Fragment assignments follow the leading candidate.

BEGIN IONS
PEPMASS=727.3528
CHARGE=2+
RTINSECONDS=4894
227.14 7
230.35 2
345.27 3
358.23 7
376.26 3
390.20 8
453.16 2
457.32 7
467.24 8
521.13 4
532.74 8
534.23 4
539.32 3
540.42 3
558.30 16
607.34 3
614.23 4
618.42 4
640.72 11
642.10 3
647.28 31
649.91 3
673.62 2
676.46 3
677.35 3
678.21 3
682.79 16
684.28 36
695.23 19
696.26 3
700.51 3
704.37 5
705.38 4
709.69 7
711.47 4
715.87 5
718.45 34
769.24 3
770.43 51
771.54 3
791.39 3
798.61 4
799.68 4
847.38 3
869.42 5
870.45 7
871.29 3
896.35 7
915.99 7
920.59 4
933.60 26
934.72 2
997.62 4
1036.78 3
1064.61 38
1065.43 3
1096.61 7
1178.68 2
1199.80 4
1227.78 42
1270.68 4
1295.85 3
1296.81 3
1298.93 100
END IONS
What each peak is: 770.43 = b5 | 1227.78 = b8 | 1064.61 = b7 | 684.28 = y5 | 718.45 = p-H2O^2 | 933.60 = b6 | 558.30 = b3 | 390.20 = y3 | 358.23 = b1 | 227.14 = y2 | 457.32 = b2 | 896.35 = y7 | 1096.61 = y9 | 521.13 = y4 | 1270.68 = a9 | 771.54 = b5 isotope | 1065.43 = b7 isotope | 934.72 = b6 isotope
Peptide matches:
1. [TMT6plex]-QVTPDYMYAH [99%]
Mods: a TMT 6/10/11-plex tag on the N-terminus; Error: +0.0 ppm; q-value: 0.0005; Precursor neutral mass: 1452.691 Da; Residues whose order the peaks leave open: P4-D5, A9-H10

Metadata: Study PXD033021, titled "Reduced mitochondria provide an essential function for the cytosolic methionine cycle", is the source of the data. The sample derives from Paratrimastix pyriformis. Sample details: material: cells; tmt channels: differential centrifugation subcellular fractions (LOPIT). The sample was digested using trypsin. Peptides were fragmented with CID and the spectra were recorded on Orbitrap Fusion. Fragment masses are of low resolution, good to about 0.5 m/z.